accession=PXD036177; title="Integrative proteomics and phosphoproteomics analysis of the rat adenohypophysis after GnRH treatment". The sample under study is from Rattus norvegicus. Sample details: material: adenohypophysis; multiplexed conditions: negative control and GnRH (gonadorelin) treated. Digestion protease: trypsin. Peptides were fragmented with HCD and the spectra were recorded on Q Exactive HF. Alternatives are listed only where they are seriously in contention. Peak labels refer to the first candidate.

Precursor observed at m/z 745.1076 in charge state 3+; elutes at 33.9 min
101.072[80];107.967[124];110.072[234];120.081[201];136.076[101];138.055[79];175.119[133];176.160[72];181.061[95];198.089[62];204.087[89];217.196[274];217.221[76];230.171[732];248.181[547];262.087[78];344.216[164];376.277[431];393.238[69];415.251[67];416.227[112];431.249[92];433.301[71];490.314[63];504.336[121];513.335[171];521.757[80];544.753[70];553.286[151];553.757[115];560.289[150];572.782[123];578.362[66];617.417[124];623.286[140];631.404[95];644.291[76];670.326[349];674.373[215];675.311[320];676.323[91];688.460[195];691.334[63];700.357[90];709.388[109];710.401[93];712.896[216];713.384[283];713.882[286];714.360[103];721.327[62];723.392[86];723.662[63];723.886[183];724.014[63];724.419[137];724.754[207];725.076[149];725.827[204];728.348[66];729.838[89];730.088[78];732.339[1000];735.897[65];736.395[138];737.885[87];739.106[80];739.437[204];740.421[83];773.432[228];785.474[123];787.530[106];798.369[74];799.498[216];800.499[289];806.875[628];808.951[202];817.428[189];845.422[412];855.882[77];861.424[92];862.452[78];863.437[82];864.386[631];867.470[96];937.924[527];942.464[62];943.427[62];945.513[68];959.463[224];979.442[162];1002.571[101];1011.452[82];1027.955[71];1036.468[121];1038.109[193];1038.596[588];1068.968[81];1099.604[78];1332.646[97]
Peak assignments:
376.277 → y1
504.336 → y2
617.417 → y3
688.460 → y4
787.530 → y5
344.216 → b1
415.251 → b2
861.424 → b6
674.373 → b8^2+
723.886 → b9^2+
773.432 → b10^2+
808.951 → b11^2+
714.360 → b5-18
739.106 → parent-18^3+
739.437 → parent-17^3+
101.072 → immonium Q
230.171 → tag ion
Match: (+229.16)-NASETEK(+229.16)EVVALQK(+229.16)
Assignment confidence: fairly high, 90%
Molecular formula: C89[13C]12H172N21[15N]3O31; From protein: A-kinase anchoring protein 9 (Akap9, A0A0G2K548); Location: 2592-2605; Species: Rattus norvegicus; Order not fixed by the main ion series: S3-E6, K7-E8